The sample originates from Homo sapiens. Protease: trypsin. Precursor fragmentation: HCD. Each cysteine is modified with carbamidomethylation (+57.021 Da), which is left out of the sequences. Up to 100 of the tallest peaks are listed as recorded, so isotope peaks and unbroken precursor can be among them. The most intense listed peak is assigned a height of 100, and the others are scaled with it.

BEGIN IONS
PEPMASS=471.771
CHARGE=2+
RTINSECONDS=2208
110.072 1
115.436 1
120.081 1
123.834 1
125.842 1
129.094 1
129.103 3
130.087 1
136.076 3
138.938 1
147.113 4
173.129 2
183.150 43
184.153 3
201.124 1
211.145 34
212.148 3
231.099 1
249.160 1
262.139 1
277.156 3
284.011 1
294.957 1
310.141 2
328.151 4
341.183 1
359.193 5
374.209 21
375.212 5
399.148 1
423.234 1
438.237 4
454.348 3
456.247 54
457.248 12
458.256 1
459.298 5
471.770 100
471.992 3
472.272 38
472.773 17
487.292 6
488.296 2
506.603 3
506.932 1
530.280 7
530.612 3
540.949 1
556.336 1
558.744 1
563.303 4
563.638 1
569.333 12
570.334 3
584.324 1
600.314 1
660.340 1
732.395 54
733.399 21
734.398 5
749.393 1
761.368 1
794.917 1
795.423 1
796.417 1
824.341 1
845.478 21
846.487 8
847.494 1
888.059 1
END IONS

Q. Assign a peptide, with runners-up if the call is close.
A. {"PLYLPPDK": "99%"}

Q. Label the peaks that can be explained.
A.
- 129.103: y1-H2O
- 130.087: y1-NH3
- 136.076: Imm-Y
- 147.113: y1
- 183.150: a2
- 184.153: a2 13C
- 211.145: b2
- 212.148: b2 13C
- 249.160: internal LY-CO
- 262.139: y2
- 277.156: internal LY
- 310.141: internal PPD
- 341.183: y3-H2O
- 359.193: y3
- 374.209: b3
- 375.212: b3 13C
- 438.237: y4-H2O
- 456.247: y4
- 457.248: y4 13C
- 459.298: a4
- 471.770: parent++
- 472.272: parent++ 13C
- 472.773: parent++ 13C2
- 487.292: b4
- 488.296: b4 13C
- 569.333: y5
- 570.334: y5 13C
- 732.395: y6
- 733.399: y6 13C
- 734.398: y6 13C2
- 845.478: y7
- 846.487: y7 13C
- 847.494: y7 13C2